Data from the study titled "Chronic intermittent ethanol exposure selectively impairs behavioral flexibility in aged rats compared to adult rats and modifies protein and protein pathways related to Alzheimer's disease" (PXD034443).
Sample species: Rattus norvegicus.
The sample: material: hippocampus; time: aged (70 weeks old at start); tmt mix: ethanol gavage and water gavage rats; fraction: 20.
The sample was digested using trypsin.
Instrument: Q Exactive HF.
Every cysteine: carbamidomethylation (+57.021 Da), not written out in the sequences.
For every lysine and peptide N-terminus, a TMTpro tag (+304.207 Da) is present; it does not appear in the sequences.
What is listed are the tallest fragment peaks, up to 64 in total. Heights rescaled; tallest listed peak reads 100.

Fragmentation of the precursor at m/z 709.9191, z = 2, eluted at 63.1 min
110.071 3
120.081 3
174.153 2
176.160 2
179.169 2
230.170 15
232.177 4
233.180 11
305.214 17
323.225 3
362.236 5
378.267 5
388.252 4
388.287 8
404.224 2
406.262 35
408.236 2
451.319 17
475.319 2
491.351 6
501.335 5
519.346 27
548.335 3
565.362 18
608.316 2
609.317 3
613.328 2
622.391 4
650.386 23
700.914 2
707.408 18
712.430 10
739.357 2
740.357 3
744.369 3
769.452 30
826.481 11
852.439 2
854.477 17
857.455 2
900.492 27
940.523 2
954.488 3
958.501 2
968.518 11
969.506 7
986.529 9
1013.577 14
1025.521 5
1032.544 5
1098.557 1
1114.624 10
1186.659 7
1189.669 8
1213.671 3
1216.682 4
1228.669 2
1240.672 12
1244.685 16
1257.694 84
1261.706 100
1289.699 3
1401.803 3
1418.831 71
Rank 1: TIMGFNK, 0.99
Mods: only the fixed ones
Elemental formula: C52[13C]14H109N11[15N]4O16S
Theoretical neutral mass: 1417.8249 Da
Error: -0.8 ppm
Explained intensity: 51%
Bonds covered: 6 of 6
Taxon: Rattus norvegicus
Annotated peaks:
- 451.32: y1
- 565.36: y2
- 712.43: y3
- 769.45: y4
- 900.49: y5
- 1013.58: y6
- 406.26: b1
- 519.35: b2
- 650.39: b3
- 707.41: b4
- 854.48: b5
- 968.52: b6
- 548.34: y2-NH3
- 501.34: b2-H2O
- 378.27: a1
- 491.35: a2
- 622.39: a3
- 826.48: a5
- 940.52: a6
- 700.91: prec-H2O++
- 1418.83: prec
- 120.08: Imm-F
- 305.21: tag ion